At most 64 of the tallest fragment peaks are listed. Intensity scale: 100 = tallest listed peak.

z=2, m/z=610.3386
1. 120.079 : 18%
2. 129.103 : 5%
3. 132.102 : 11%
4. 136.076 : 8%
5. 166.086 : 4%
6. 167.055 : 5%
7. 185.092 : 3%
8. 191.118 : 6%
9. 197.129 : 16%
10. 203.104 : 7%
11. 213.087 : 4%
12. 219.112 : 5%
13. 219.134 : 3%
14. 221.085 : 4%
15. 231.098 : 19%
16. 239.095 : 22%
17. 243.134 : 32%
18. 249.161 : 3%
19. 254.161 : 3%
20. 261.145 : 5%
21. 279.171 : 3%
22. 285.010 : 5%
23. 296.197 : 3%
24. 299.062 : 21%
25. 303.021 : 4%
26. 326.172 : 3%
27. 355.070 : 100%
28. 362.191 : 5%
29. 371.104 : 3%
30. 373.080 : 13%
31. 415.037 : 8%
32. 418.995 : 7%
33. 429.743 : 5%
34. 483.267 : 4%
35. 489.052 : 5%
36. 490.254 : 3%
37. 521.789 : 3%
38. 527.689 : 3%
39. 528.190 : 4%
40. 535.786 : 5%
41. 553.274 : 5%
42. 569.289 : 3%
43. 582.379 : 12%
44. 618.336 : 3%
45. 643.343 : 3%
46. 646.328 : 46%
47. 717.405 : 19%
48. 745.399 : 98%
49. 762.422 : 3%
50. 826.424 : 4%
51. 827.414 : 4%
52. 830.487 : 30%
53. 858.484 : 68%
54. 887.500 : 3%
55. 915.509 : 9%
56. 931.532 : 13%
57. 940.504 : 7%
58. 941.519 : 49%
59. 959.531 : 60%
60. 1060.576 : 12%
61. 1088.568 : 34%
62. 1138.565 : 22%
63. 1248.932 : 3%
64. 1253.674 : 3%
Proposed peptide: RPGTAYVLTEL
Confidence in the match: 0.99
Competing matches: -
Molecular formula: C55H90N14O17
Intensity explained: 60%
Backbone bonds with an ion: 7 of 10
Protein's organism: Homo sapiens
What each peak is: b7 745.40 | b8 858.48 | b9 959.53 | b9-H2O 941.52 | b6 646.33 | b10 1088.57 | y2-H2O 243.13 | a8 830.49 | int. TE 231.10 | a7 717.41 | a9 931.53 | a10 1060.58 | y1 132.10 | imm Y 136.08 | int. TE-CO 203.10 | y3 362.19 | b10-H2O^2 535.79 | y2 261.15 | b8^2 429.74 | b5 483.27 | int. TE-H2O 213.09 | a6 618.34 | b2 254.16

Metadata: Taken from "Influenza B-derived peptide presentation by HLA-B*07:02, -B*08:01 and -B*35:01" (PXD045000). The biological material was derived from Homo sapiens. Sample details: strain: C1R.B*07:02; material: B-lymphoblastoid cells; genotype: transfected with HLA-B*07:02; treatment: uninfected; extract: HLA class I peptides immunopurified with W6/32 antibody; fraction: pool 4. The experiment did not involve protease digestion of the sample. Analysis was carried out on Q Exactive.